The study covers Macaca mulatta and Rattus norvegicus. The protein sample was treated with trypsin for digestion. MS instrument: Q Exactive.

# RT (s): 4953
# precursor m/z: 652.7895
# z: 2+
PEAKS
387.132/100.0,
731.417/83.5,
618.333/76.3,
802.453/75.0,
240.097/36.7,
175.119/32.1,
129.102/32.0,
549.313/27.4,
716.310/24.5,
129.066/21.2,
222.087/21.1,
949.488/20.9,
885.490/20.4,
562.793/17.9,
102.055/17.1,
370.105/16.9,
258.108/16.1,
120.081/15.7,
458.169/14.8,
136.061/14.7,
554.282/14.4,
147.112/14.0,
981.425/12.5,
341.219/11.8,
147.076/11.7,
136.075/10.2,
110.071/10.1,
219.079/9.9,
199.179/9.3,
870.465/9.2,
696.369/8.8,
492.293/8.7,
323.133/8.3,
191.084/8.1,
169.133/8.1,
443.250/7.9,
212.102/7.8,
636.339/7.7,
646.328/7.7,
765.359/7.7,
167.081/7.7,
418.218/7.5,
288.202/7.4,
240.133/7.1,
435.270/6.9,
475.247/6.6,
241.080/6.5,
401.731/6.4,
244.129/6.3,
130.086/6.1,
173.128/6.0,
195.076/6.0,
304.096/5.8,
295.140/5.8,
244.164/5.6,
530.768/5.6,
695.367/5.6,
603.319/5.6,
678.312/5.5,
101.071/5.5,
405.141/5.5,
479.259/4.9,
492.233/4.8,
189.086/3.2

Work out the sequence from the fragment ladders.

The precursor ion at m/z 652.7895 carries charge 2+, so its neutral mass is 1303.564 Da.

In the y series, reading runs from the C-terminus and begins at water plus a proton (19.018):
y1 175.119: +156.101 = R
y2 288.202: +113.083 = L/I
y3 435.270: +147.068 = F
y4 492.293: +57.023 = G
y5 549.313: +57.020 = G
y6 716.310: +166.997 = S(+79.97)
From the last y ion up to MH+: 588.26 = a stretch that the mass alone does not identify

Reading the b ions from the N-terminus, with a proton (1.007) as the start:
b2 258.108: +257.101 = a gap (could be A + W, or C(+57.02) + P, or E + Q, in either order)
b3 405.141: +147.033 = M(+15.99)

Across the two ladders, b 405.141 to the complement of y 716.310: 184.13 = a gap (could be A + L/I, in either order)

Reading, N- to C-terminus: <gap 257.101>M(ox)<gap 184.13>S(ph)GGFLR (unresolved stretches are given as masses). Leu and Ile weigh the same, so both are written L.

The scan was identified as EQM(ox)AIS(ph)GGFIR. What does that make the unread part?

EQ weighs 257.101, for the gap of 257.101.
AI weighs 184.121, for the gap of 184.13.
Peptide mass: 1303.563 Da (calculated).

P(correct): 99%
Peak annotations:
mz,ion
101.071,Imm-Q
102.055,a1
120.081,Imm-F
175.119,y1
191.084,internal M(ox)A-CO
219.079,internal M(ox)A
240.097,b2-H2O
241.080,b2-NH3
258.108,b2
288.202,y2
387.132,b3-H2O
401.731,y8-H3PO4 2+
405.141,b3
435.270,y3
458.169,b4-H2O
475.247,y9-H3PO4 2+
492.293,y4
549.313,y5
618.333,y6-H3PO4
716.310,y6
731.417,y7-H3PO4
802.453,y8-H3PO4
949.488,y9-H3PO4